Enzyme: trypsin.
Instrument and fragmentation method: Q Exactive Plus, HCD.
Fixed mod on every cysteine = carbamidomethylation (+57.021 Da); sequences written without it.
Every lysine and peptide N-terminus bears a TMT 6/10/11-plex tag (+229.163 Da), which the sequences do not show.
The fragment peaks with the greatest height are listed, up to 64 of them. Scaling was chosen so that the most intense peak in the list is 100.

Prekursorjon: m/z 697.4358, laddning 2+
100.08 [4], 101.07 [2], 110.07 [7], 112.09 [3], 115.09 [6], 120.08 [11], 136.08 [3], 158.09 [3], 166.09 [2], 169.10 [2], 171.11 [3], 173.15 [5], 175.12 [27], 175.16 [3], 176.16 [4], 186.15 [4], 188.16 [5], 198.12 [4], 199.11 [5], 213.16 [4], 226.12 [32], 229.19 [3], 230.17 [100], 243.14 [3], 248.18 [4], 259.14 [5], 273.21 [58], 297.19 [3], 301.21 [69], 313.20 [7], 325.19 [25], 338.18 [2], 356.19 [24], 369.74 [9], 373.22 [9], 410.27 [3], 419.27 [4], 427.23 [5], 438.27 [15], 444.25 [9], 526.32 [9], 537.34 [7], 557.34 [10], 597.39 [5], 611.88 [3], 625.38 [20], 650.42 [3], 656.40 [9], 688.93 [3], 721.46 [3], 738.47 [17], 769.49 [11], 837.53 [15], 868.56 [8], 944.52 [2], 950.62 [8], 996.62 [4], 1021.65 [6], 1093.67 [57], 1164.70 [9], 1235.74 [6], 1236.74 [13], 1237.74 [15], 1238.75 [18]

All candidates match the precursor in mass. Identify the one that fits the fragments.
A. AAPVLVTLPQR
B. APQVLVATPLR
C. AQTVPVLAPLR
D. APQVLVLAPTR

The answer is APQVLVLAPTR, option D. Counting the matched b and y ions gives 3 for A, 12 for B, 3 for C and 16 for D.

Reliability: 99%
Peak assignments: 175.12 = y1, 373.22 = y3, 444.25 = y4, 557.34 = y5, 656.40 = y6, 769.49 = y7, 868.56 = y8, 996.62 = y9, 1093.67 = y10, 301.21 = b1, 526.32 = b3, 625.38 = b4, 738.47 = b5, 837.53 = b6, 950.62 = b7, 1021.65 = b8, 158.09 = y1-NH3, 259.14 = y2-NH3, 356.19 = y3-NH3, 427.23 = y4-NH3, 273.21 = a1, 597.39 = a4, 688.93 = precursor-NH3²⁺, 169.10 = internal-AP, 171.11 = internal-PT-CO, 198.12 = internal-PQ-CO, 199.11 = internal-PT, 213.16 = internal-VL, 226.12 = internal-PQ, 325.19 = internal-PQV, 438.27 = internal-PQVL, 537.34 = internal-PQVLV, 650.42 = internal-PQVLVL, 101.07 = Imm-Q, 112.09 = Imm-R-NH3, 230.17 = tag ion